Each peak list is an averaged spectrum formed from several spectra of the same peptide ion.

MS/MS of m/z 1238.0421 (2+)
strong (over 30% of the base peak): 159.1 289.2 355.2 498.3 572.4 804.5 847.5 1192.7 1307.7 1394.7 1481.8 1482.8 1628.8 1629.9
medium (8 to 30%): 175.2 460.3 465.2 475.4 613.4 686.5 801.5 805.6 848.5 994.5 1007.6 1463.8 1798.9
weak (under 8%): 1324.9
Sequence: DAYDPDGLFSSDWSDTMLGIGGR
Assignment confidence: 0.99
Not ruled out: none in contention
Modified residues: none; Calculated mass: 2474.0696 Da; Matched intensity: 82%
Peak identities:
- 175.2: y1 +R
- 289.2: y3 +GG
- 572.4: y6 +LGI
- 804.5: y8 +TM
- 1192.7: y11 +WSD
- 1307.7: y12 +D
- 1394.7: y13 +S
- 1481.8: y14 +S
- 1628.8: y15 +F
- 1798.9: y17 +GL
- 465.2: b4
- 847.5: b8
- 994.5: b9 +F
- 686.5: y7-NH3
- 1463.8: y14-H2O
- 805.6: y8 M+1
- 848.5: b8 M+1
- 1482.8: y14 M+1
- 1629.9: y15 M+1

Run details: Sample: Zea mays. Ions fragmented via HCD. Fragment tolerance: 0.5 m/z.